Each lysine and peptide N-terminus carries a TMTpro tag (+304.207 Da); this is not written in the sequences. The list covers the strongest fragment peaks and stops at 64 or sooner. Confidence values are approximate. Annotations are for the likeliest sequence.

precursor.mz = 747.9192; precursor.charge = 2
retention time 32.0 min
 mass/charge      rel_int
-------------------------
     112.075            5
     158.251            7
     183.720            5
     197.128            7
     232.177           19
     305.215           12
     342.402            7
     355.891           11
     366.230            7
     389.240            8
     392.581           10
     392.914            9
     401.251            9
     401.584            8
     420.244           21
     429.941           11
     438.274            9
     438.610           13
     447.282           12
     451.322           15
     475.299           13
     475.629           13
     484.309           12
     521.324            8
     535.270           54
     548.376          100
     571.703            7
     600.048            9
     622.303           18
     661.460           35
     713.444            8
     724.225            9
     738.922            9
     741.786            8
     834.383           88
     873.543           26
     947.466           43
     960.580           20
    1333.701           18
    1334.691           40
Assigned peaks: 451.32 y1, 548.38 y2, 661.46 y3, 873.54 y5, 960.58 y6, 420.24 b1, 535.27 b2, 622.30 b3, 834.38 b5, 947.47 b6, 738.92 prec-H2O++, 305.22 whole tag
Call: DDSPDLPK
Match confidence: 0.99
PTMs: only the fixed ones; Chemical formula: C53[13C]14H109N11[15N]4O22; Calculated mass: 1493.8223 Da; Mass error: +1.1 ppm; Intensity explained: 59%; Backbone bonds with an ion: 6 of 7; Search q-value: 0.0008; Source protein: Albumin (ALB, P02769); Position in protein: 131-138; Protein's organism: Bos taurus; Neutral mass: 1493.824 Da; Order taken from the database: P4-D5

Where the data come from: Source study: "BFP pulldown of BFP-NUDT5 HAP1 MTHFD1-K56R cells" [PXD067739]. The specimen is from Homo sapiens. BFP immunoprecipitation, FASP digestion, TMT labelling, pooling, high-pH fractionation into six fractions; nanoLC C18 30 min gradient on Orbitrap Fusion Lumos, DDA with HCD MS2 and a targeted inclusion list. Sample conditions: strain: HAP1; material: cells; genotype: MTHFD1 K56R; extract: BFP pulldown. Digestion enzyme: trypsin. Fragmentation: HCD; instrument: Orbitrap Fusion Lumos.